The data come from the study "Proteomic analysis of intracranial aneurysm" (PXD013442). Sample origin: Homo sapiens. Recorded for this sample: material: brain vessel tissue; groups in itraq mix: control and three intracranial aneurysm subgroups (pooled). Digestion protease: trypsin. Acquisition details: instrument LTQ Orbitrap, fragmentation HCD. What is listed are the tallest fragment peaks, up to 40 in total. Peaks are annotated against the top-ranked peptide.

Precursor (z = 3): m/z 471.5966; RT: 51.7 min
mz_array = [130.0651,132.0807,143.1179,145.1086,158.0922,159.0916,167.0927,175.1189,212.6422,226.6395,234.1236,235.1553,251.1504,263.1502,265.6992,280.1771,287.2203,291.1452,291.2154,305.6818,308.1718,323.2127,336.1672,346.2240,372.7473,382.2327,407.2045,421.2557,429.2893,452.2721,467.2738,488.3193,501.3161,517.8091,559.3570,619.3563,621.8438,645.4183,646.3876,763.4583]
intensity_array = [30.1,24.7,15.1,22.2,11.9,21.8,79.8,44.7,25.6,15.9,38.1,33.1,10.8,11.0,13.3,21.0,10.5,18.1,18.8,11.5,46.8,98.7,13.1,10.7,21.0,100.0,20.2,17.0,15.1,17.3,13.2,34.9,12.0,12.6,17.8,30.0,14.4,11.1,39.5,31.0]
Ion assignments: 175.12 y1, 646.39 y6, 488.32 y4, 145.11 intact tag, 159.09 imm(W), 280.18 y5(2+), 559.36 y5, 452.27 b2, 226.64 b2(2+), 158.09 y1-17
Leading candidate: [+144.1021]-IH[+57.0215]WESASLLR, 0.75
Measured neutral mass: 1411.768 Da